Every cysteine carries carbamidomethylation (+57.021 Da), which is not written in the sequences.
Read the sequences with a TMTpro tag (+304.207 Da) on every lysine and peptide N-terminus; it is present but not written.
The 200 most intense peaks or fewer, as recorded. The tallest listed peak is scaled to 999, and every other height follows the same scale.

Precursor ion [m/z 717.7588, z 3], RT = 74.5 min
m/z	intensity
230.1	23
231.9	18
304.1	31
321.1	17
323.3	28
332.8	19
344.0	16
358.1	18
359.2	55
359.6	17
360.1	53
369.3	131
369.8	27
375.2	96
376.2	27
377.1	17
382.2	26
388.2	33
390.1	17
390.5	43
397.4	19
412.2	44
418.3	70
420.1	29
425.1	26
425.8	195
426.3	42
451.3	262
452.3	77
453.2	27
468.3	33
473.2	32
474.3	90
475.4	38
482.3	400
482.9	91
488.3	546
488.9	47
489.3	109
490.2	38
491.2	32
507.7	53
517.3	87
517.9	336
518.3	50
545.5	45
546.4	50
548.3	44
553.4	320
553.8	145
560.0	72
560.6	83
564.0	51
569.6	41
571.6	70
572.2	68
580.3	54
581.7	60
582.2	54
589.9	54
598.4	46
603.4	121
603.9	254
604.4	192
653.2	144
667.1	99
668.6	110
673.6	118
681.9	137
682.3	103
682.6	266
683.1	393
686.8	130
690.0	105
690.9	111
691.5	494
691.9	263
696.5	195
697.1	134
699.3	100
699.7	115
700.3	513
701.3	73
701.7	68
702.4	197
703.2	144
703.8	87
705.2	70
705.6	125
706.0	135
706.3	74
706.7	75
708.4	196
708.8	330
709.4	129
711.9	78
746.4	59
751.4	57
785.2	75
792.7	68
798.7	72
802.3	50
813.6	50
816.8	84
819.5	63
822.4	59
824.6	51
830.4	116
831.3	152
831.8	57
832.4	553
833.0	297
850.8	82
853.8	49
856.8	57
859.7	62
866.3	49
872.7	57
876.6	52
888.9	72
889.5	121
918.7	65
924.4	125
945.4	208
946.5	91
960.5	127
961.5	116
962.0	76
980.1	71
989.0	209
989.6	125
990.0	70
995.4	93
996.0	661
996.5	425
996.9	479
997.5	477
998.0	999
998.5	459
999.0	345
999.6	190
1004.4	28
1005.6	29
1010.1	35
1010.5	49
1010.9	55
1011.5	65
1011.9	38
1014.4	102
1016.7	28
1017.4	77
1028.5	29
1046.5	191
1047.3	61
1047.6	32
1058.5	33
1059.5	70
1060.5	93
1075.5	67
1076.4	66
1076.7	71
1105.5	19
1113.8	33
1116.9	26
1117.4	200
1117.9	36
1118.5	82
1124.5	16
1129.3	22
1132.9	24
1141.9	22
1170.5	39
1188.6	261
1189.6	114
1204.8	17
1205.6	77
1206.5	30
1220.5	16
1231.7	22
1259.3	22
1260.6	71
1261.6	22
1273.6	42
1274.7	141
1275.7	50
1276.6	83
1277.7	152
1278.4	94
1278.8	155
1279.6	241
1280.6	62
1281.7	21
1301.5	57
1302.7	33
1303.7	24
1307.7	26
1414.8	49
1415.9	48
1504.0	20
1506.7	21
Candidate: KLLAATGGDLDLAER
Confidence: 99%
Modifications: only the fixed ones | Molecular formula: C82[13C]14H165N21[15N]4O29 | Precursor mass error: -0.5 ppm | Protein match: site-specific DNA-methyltransferase (adenine-specific) (KY5_6035, A0A291QHY2) | Position in protein: 548-562 | Neutral mass: 2150.255 Da | Stretches of unproven order: D9-L10
Peak assignments: 304.1 y2, 369.3 b1++, 375.2 y3, 376.2 y3 13C, 425.8 b2++, 482.3 b3++, 488.3 y4, 517.9 b4++, 553.4 b5++, 603.4 y5, 603.9 b6++, 831.3 y7, 832.4 b11++, 889.5 b12++, 924.4 b13++, 945.4 y9, 946.5 y9 13C, 989.0 b14++, 1046.5 y10, 1117.4 y11, 1188.6 y12, 1189.6 y12 13C, 1414.8 y14, 1415.9 y14 13C

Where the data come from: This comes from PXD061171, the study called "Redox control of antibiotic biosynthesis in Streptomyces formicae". The sample was prepared from Streptomyces formicae. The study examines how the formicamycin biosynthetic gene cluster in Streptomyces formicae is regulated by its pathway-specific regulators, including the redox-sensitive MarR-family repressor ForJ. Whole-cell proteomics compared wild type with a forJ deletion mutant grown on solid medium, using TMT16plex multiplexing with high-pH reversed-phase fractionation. Recorded for this sample: material: whole-cell biomass; medium: SFM agar; time: 5 days growth. Enzymatic digestion was performed using trypsin. Acquisition details: instrument Orbitrap Eclipse, fragmentation CID. The fragment scans are low resolution (about ±0.5 m/z).